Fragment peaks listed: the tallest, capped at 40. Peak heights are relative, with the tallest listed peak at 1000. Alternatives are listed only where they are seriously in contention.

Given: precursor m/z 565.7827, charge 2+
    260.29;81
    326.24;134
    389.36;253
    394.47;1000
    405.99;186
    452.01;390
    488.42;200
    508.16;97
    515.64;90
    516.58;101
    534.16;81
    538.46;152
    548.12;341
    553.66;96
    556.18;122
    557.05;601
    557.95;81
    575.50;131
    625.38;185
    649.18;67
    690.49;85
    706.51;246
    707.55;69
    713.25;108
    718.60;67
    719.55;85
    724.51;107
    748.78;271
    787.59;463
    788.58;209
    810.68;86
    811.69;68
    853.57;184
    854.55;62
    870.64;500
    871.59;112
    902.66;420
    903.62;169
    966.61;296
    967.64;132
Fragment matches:
y2: 260.29
y3: 389.36
y4: 488.42
y5: 575.50
y6: 690.49
y7: 787.59
y7^2: 394.47
y8: 902.66
y8^2: 452.01
b3-18: 326.24
b6-18: 625.38
b7-18: 724.51
b8-18: 853.57
b9-18: 966.61
p-18^2: 557.05
y7 iso1: 788.58
b8-18 iso1: 854.55
y8 iso1: 903.62
b9-18 iso1: 967.64
Possible sequences:
1) EVDPDSVEIK (99%)
PTMs: none
Monoisotopic mass: 1129.5503 Da
Error: +0.5 ppm
Backbone bonds with an ion: 7 of 9
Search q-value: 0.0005
Protein: Enoyl reductase (ER) domain-containing protein (SELMODRAFT_187673, D8TEG6)
Location: 31-40
Organism: Selaginella moellendorffii

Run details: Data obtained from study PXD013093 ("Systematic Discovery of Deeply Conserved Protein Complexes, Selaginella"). Organism(s): Selaginella moellendorffii. Sample conditions: run type: fraction series; material: green tissue; extract: native protein extract, size exclusion chromatography; fraction: SEC fraction 23. Proteolysis: trypsin. Instrument = Orbitrap Fusion Lumos. MS2 resolution: low (0.5 m/z tolerance).